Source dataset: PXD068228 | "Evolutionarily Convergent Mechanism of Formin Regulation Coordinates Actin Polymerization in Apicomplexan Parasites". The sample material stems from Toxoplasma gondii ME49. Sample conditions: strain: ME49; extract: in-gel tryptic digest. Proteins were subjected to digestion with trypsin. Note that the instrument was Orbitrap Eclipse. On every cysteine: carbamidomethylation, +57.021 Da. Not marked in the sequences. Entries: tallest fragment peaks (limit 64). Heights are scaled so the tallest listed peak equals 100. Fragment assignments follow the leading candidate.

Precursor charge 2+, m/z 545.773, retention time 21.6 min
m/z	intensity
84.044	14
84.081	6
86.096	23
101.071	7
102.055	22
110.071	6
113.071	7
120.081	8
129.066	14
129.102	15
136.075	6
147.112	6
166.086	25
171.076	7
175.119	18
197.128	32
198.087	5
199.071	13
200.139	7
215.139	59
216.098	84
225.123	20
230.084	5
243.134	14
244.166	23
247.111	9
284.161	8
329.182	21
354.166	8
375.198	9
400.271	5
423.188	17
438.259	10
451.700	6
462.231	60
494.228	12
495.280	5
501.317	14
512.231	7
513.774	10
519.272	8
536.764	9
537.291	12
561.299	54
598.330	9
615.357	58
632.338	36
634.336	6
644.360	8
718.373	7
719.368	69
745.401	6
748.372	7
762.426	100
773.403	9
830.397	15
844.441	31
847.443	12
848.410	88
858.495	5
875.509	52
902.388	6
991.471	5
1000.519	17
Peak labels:
- E-H2O immonium, 84.044
- L/I immonium, 86.096
- a1, 102.055
- y1, 175.119
- a2, 215.139
- b2-H2O, 225.123
- b2, 243.134
- int AVSA, 329.182
- b3-H2O, 354.166
- y3, 375.198
- y4, 462.231
- b5-H2O, 512.231
- p-H2O 2+, 536.764
- y5, 561.299
- y6, 632.338
- y7, 719.368
- y8-H2O, 830.397
- y8, 848.410
Match: EIESAVSAER (0.99)
PTMs: none | Formula: C44H75N13O19 | Monoisotopic mass: 1089.5302 Da | Explained intensity: 43% | Cleavages seen: 7 of 9 | Source protein: Uncharacterized protein (TGME49_265840, S8G7H9) | Organism: Toxoplasma gondii | Neutral mass: 1089.531 Da | Order taken from the database: E1-I2, A8-E9